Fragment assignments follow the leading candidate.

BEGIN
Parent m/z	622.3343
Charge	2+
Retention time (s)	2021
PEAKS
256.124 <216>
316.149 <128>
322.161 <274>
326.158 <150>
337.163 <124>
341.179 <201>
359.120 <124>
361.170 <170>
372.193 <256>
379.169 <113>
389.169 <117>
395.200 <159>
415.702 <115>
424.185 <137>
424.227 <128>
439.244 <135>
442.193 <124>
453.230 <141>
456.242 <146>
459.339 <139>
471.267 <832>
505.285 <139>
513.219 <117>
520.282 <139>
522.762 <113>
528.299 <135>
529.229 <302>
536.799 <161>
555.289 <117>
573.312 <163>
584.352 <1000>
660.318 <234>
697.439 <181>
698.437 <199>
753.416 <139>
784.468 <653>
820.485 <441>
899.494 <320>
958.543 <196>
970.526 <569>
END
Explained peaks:
ion	m/z
int(DSL)	316.149
y4+	372.193
b5-H2O+	442.193
y5+	471.267
b6-H2O+	529.229
y6+	584.352
b7+	660.318
y7+	697.439
y8+	784.468
y9+	899.494
y10+	970.526
Top hit: SSVADSLIVAS[-18.0106]GR - 0.85; else something unlisted - 0.15
Molecular formula: C52H90N16O19 | Precursor error: -2.2 ppm | Explained intensity: 50% | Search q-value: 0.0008 | Source protein: Ribosomal silencing factor RsfS (rsfS, A0A0H3CCI2) | Order not shown by the fragments: S1-V3, A10-R13

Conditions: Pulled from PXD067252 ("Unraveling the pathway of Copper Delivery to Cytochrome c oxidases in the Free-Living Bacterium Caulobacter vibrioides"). Taxonomy: Caulobacter vibrioides NA1000. The peptides result from digestion with trypsin. The instrument in this experiment was timsTOF Pro.